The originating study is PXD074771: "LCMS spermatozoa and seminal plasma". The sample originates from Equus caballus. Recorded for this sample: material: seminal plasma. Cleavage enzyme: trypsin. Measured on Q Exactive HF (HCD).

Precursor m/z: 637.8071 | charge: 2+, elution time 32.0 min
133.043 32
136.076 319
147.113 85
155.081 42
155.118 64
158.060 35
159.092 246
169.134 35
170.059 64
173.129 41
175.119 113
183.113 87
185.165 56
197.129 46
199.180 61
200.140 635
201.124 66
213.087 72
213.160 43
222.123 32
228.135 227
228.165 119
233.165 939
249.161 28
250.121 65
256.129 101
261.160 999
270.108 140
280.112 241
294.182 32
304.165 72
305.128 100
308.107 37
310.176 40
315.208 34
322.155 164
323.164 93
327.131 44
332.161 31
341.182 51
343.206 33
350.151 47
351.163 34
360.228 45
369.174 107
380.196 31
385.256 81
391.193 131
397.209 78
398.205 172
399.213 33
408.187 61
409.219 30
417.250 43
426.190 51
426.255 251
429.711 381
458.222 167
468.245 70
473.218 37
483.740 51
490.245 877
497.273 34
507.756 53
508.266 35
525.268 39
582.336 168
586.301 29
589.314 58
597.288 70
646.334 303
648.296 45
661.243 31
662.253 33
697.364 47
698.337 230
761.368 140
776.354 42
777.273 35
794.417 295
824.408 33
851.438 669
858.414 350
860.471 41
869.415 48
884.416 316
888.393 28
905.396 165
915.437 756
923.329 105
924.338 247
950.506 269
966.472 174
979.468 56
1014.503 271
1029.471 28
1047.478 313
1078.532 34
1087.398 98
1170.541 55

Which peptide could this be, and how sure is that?
1. NLYWTEASYK: 99%

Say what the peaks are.
200.140 = a2 | 136.076 = Y immonium | 884.416 = y7 | 1047.478 = y8 | 159.092 = W immonium | 698.337 = y6 | 228.135 = b2 | 391.193 = b3 | 147.113 = y1 | 397.209 = y3 | 597.288 = y5 | 468.245 = y4 | 310.176 = y2 | 1029.471 = y8-H2O

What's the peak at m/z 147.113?
The ion y1 accounts for m/z 147.113: the last residue (K), charge 1+.

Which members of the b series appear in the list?
b2 and b3.

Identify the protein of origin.
Low-density lipoprotein receptor-related protein 2 (LRP2, F6ZGI6), residues 802 to 811.

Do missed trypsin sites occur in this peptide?
The peptide contains none.